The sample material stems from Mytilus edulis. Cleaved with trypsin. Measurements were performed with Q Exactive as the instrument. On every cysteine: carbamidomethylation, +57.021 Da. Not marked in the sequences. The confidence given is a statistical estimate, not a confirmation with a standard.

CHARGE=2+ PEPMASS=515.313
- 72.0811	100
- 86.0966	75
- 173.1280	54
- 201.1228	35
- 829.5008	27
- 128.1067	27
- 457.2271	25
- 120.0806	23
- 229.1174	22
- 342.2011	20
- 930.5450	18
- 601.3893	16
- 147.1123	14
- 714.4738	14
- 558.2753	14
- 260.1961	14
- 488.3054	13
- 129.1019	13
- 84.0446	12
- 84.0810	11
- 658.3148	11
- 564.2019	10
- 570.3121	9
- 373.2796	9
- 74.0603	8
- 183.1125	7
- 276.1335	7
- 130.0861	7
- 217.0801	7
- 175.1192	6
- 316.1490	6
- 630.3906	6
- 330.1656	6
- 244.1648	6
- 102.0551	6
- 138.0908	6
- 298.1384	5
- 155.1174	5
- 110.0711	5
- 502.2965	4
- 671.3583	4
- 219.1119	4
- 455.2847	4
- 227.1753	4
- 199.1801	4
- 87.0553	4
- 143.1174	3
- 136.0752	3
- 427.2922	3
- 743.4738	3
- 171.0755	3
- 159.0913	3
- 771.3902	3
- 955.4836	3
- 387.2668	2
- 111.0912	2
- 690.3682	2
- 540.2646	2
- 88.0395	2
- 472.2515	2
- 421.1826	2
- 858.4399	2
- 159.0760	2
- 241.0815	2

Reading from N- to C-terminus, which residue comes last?
K (lysine).

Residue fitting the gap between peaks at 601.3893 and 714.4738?
The distance between the peaks is 113.0845, which fits the residue mass of leucine or isoleucine (L/I), 113.0841.

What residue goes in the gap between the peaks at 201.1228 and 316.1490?
The spacing of 115.0262 matches aspartate (D), whose residue mass is 115.0269.

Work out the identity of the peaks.
72.0811 V immonium, 74.0603 T immonium, 84.0810 K-NH3 immonium, 86.0966 L/I immonium, 88.0395 D immonium, 129.1019 y1-H2O, 130.0861 y1-NH3, 147.1123 y1, 173.1280 a2, 183.1125 b2-H2O, 199.1801 II-CO internal, 201.1228 b2, 217.0801 TD internal, 227.1753 II internal, 229.1174 DI internal, 260.1961 y2, 298.1384 b3-H2O, 316.1490 b3, 330.1656 TDI internal, 342.2011 DII internal, 373.2796 y3, 455.2847 IIDI internal, 457.2271 DIID internal, 488.3054 y4, 601.3893 y5, 714.4738 y6, 829.5008 y7, 930.5450 y8

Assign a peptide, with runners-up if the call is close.
  VTDIIDIIK	99%